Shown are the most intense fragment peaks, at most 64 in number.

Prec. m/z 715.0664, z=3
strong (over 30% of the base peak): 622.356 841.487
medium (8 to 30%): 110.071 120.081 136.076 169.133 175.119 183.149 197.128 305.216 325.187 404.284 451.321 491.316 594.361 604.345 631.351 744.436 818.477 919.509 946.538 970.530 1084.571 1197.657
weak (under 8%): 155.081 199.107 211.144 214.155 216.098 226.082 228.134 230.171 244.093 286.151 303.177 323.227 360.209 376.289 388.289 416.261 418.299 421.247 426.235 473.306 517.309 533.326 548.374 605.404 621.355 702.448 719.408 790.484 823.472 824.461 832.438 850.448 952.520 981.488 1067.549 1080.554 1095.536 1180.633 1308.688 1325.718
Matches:
#1 (+304.21)-VSMPVQLNEPLNTLQR	0.99
Modifications: a TMTpro tag on the N-terminus | Chemical formula: C87[13C]7H160N24[15N]2O28S | Monoisotopic mass: 2142.1792 Da | Explained intensity: 78% | Bond coverage: 15 of 15 | Source protein: Oxysterol-binding protein-related protein 7 (OSBPL7, Q9BZF2) | Organism: Homo sapiens
Assignments: 169.133 is int(PV-CO) | 175.119 is y_1+ | 183.149 is int(PL-CO) | 197.128 is int(PV) | 211.144 is int(PL) | 216.098 is int(NT) | 226.082 is int(NE-H2O) | 228.134 is int(VQ) | 244.093 is int(NE) | 286.151 is y_2-NH3+ | 303.177 is y_2+ | 305.216 is tag ion | 325.187 is int(PVQ) | 376.289 is a_1+ | 404.284 is b_1+ | 416.261 is y_3+ | 421.247 is y_7++ | 426.235 is int(PLNT) | 473.306 is b_2-H2O+ | 491.316 is b_2+ | 517.309 is y_4+ | 594.361 is a_3+ | 604.345 is b_3-H2O+ | 622.356 is b_3+ | 631.351 is y_5+ | 719.408 is b_4+ | 744.436 is y_6+ | 790.484 is a_5+ | 818.477 is b_5+ | 823.472 is y_7-H2O+ | 824.461 is y_7-NH3+ | 841.487 is y_7+ | 946.538 is b_6+ | 952.520 is y_8-H2O+ | 970.530 is y_8+ | 1067.549 is y_9-NH3+ | 1084.571 is y_9+ | 1180.633 is y_10-NH3+ | 1197.657 is y_10+ | 1308.688 is y_11-NH3+ | 1325.718 is y_11+

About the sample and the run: Organism of origin: Homo sapiens. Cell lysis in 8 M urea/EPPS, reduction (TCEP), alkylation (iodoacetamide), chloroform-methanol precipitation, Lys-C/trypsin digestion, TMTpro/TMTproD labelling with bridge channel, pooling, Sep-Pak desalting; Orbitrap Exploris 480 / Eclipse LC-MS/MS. Sample conditions: material: cells. Protein digestion was performed with trypsin. Fragmentation | HCD.